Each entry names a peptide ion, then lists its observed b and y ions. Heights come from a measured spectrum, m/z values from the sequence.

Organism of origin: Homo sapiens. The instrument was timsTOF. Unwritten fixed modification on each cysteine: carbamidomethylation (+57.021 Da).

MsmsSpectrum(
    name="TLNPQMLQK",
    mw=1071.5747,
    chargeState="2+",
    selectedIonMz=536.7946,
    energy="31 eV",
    msms={215.139: (35, "b2"), 275.171: (23, "y2"), 329.182: (90, "b3"), 388.255: (32, "y3"), 519.296: (100, "y4"), 647.354: (15, "y5"), 744.407: (98, "y6"), 858.450: (35, "y7"), 926.476: (20, "b8"), 971.534: (12, "y8")}
)

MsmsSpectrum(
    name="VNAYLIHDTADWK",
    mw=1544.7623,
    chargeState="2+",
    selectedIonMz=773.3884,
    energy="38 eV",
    msms={214.119: (100, "b2"), 285.156: (84, "b3"), 333.192: (38, "y2"), 448.219: (52, "y3"), 561.303: (37, "b5"), 620.304: (34, "y5"), 735.331: (28, "y6"), 872.390: (59, "y7"), 1098.558: (37, "y9"), 1213.585: (22, "b11"), 1261.621: (40, "y10")}
)

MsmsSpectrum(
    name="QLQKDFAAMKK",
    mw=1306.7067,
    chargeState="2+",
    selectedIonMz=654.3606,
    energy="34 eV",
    msms={275.208: (100, "y2"), 370.208: (37, "b3"), 902.473: (71, "b8"), 938.513: (38, "y8"), 1033.514: (37, "b9"), 1066.571: (20, "y9"), 1161.609: (20, "b10"), 1179.655: (34, "y10")}
)

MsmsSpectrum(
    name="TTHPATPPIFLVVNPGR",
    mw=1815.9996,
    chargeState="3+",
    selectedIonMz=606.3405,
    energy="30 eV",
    msms={219.111: (19, "b4++"), 329.193: (19, "y3"), 340.162: (20, "b3"), 353.680: (30, "b7++"), 402.206: (25, "b8++"), 443.236: (29, "y4"), 458.748: (34, "b9++"), 508.251: (16, "b5"), 532.282: (23, "b10++"), 542.305: (100, "y5"), 588.824: (30, "b11++"), 604.861: (18, "y11++"), 609.299: (18, "b6"), 641.373: (31, "y6"), 754.457: (15, "y7"), 803.405: (11, "b8"), 901.525: (15, "y8"), 916.489: (24, "b9"), 1014.609: (16, "y9"), 1063.557: (28, "b10"), 1176.641: (15, "b11")}
)

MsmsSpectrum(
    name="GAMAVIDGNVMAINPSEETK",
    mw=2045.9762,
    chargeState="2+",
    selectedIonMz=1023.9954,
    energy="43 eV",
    msms={331.143: (23, "b4"), 377.203: (16, "y3"), 430.212: (57, "b5"), 543.296: (23, "b6"), 593.278: (21, "y5"), 658.323: (15, "b7"), 690.330: (100, "y6"), 715.344: (19, "b8"), 804.373: (41, "y7"), 829.387: (27, "b9"), 917.457: (76, "y8"), 928.456: (46, "b10"), 988.495: (38, "y9"), 1059.496: (24, "b11"), 1119.535: (20, "y10"), 1130.533: (43, "b12"), 1218.604: (19, "y11"), 1243.617: (18, "b13"), 1332.646: (24, "y12"), 1357.660: (16, "b14"), 1389.668: (43, "y13"), 1504.695: (20, "y14")}
)

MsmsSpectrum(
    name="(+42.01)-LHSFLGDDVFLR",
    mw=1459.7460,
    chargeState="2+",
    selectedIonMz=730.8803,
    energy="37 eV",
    msms={293.161: (52, "b2"), 380.193: (18, "b3"), 435.271: (36, "y3"), 527.261: (16, "b4"), 534.340: (33, "y4"), 640.345: (36, "b5"), 649.367: (43, "y5"), 764.394: (17, "y6"), 812.394: (20, "b7"), 821.415: (49, "y7"), 927.421: (36, "b8"), 934.499: (51, "y8"), 1026.489: (19, "b9"), 1081.568: (33, "y9"), 1168.600: (100, "y10"), 1173.557: (8, "b10"), 1305.659: (27, "y11")}
)

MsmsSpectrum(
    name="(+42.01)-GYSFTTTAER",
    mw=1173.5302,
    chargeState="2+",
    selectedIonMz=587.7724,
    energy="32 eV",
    msms={263.103: (25, "b2"), 304.162: (9, "y2"), 350.135: (23, "b3"), 375.199: (18, "y3"), 476.246: (41, "y4"), 497.203: (6, "b4"), 577.294: (74, "y5"), 598.251: (7, "b5"), 678.342: (98, "y6"), 699.298: (7, "b6"), 800.346: (12, "b7"), 825.410: (56, "y7"), 871.383: (6, "b8"), 912.442: (100, "y8"), 1075.505: (4, "y9")}
)

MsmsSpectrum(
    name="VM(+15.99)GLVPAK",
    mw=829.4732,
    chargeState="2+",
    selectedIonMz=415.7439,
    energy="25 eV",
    msms={304.133: (41, "b3"), 315.203: (77, "y3"), 414.271: (41, "y4"), 417.217: (39, "b4"), 516.285: (73, "b5"), 527.355: (44, "y5"), 584.377: (93, "y6"), 731.412: (100, "y7")}
)